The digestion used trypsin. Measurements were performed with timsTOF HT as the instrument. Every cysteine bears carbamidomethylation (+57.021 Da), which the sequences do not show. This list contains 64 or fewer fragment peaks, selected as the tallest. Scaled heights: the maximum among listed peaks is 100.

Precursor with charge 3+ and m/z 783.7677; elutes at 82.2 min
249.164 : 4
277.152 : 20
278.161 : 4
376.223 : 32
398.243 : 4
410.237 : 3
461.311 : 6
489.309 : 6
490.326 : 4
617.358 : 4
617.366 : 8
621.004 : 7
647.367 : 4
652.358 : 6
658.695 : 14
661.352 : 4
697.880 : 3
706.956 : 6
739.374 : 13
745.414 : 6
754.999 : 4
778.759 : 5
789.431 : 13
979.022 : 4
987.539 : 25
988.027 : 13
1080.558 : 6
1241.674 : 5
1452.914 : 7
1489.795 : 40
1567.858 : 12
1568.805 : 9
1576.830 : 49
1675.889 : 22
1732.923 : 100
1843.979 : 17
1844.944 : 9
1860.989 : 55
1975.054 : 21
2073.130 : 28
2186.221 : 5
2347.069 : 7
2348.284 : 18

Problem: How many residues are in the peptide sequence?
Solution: A total of 21 residues.

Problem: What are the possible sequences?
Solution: YLVLQGVSPAQLELVSYGKER
Probability: 99%

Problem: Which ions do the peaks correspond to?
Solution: {"y6": 739.374, "y9": 1080.558, "y11++": 661.352, "y13": 1489.795, "y13++": 745.414, "y14": 1576.830, "y15": 1675.889, "y16": 1732.923, "y18++": 987.539, "y18+++": 658.695, "y19": 2073.130, "y20": 2186.221, "b2": 277.152, "b3": 376.223, "b4": 489.309, "b5": 617.366, "b17": 1860.989, "y11-H2O++": 652.358, "y18-NH3++": 979.022, "b17-NH3": 1843.979, "a2": 249.164, "a4": 461.311, "int. PAQL": 410.237}